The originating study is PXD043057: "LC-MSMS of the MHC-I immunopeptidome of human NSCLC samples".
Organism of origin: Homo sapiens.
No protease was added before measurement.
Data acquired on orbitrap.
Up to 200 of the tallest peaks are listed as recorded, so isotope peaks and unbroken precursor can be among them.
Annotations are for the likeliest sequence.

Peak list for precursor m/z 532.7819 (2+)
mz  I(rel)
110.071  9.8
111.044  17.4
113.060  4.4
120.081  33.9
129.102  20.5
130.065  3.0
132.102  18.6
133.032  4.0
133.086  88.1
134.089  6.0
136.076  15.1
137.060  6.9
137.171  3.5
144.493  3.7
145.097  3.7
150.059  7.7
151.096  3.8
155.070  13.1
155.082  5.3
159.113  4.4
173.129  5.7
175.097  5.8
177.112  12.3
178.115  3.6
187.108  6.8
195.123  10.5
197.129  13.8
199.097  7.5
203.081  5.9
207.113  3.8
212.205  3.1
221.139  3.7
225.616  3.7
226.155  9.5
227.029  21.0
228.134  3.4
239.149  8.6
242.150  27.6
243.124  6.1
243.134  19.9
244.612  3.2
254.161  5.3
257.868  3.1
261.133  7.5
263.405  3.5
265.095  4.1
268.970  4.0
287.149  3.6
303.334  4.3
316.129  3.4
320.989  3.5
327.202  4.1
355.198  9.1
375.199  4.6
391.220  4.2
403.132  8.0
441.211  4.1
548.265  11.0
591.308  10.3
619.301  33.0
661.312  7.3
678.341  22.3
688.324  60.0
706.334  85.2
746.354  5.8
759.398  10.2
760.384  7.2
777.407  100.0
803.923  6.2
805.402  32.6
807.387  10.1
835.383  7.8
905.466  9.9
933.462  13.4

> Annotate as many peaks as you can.
y1 132.102, immonium Y 136.076, y2-H2O 242.150, y2-NH3 243.134, b2 254.161, b4 548.265, a5 591.308, b5 619.301, a6 678.341, b6-H2O 688.324, b6 706.334, a7 777.407, b7 805.402, a8 905.466, b8 933.462

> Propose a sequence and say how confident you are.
{"RPYMASVQL": "99%"}

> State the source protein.
Complement factor D (CFD, P00746), residues 37 to 45.